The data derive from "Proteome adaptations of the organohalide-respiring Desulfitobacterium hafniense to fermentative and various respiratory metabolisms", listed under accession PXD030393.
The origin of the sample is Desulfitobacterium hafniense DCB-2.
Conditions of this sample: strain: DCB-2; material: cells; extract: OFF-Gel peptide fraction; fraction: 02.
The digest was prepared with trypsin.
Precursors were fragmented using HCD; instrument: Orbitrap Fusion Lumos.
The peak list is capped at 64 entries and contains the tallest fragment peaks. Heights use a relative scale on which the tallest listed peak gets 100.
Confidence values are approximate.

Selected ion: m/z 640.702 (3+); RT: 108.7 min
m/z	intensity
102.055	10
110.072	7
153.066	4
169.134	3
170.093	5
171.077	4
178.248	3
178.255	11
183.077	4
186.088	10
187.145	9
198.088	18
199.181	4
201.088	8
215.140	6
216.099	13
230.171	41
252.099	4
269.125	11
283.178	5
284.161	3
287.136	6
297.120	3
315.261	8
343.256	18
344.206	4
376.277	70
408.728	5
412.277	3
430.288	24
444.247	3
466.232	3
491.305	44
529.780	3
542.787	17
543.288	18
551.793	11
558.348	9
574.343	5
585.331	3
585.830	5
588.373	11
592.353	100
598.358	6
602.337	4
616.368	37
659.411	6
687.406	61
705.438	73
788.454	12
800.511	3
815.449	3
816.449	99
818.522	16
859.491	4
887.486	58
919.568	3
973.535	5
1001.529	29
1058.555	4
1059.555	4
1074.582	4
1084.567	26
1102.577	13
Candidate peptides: {"(tmt)-ISWAEANTLLTDK(tmt)": "99%"}
Formula: C81[13C]8H144N18[15N]2O26
Intensity explained: 85%
Bonds covered: 12 of 12
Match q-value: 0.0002
Observed mass: 1919.084 Da
Order not shown by the fragments: none
Labelled peaks:
mz,ion
102.055,Imm-E
183.077,internal-AE-H2O
186.088,internal-AN
187.145,internal-TL-CO
198.088,internal-NT-H2O
201.088,internal-AE
215.140,internal-TL
216.099,internal-NT
230.171,cleaved tag
269.125,internal-ANT-H2O
287.136,internal-ANT
315.261,a1
343.256,b1
376.277,y1
412.277,b2-H2O
430.288,b2
491.305,y2
574.343,y3-H2O
588.373,a3
592.353,y3
598.358,b3-H2O
616.368,b3
659.411,a4
687.406,b4
705.438,y4
788.454,a5
800.511,y5-H2O
816.449,b5
818.522,y5
859.491,a6
887.486,b6
919.568,y6
973.535,a7
1001.529,b7
1074.582,a8
1084.567,b8-H2O
1102.577,b8